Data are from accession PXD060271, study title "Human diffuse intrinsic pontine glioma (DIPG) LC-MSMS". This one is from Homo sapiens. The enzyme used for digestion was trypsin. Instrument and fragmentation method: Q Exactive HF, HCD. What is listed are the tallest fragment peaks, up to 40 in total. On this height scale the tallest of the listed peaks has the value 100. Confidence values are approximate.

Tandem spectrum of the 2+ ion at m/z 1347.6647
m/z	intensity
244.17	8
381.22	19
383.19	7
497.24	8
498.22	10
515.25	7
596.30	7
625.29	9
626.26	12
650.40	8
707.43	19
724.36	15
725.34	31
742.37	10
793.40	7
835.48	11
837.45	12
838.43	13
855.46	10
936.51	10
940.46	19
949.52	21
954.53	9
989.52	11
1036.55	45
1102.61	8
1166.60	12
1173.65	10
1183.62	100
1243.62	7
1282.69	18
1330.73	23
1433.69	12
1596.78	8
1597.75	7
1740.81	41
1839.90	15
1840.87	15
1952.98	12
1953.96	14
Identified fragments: 244.17 = y2 +PK | 381.22 = y3 +H | 650.40 = y6 +GLV | 707.43 = y7 +G | 835.48 = y8 +Q | 949.52 = y9 +N | 1036.55 = y10 +S | 1183.62 = y11 +F | 1282.69 = y12 +V | 1433.69 = y13 +C(+47.98) | 1740.81 = y16 +GSY | 1952.98 = y18 +LV | 515.25 = b5 | 742.37 = b7 +QV | 855.46 = b8 +L | 954.53 = b9 +V | 1166.60 = y11-17 | 383.19 = b4-17 | 497.24 = b5-18 | 498.22 = b5-17 | 625.29 = b6-18 | 724.36 = b7-18 | 725.34 = b7-17 | 837.45 = b8-18 | 838.43 = b8-17 | 936.51 = b9-18 | 1243.62 = b12-18
Assignment: QTVADQVLVGSYC(+47.98)VFSNQGGLVHPK
Confidence: 0.90
Modifications: trioxidation on C13
Formula: C117H184N32O39S
Theoretical neutral mass: 2693.3119 Da
Explained intensity: 76%
Bond coverage: 14 of 24
Protein match: Eukaryotic translation initiation factor 6 (EIF6, P56537)
Position in protein: 140-164
Precursor neutral mass: 2693.315 Da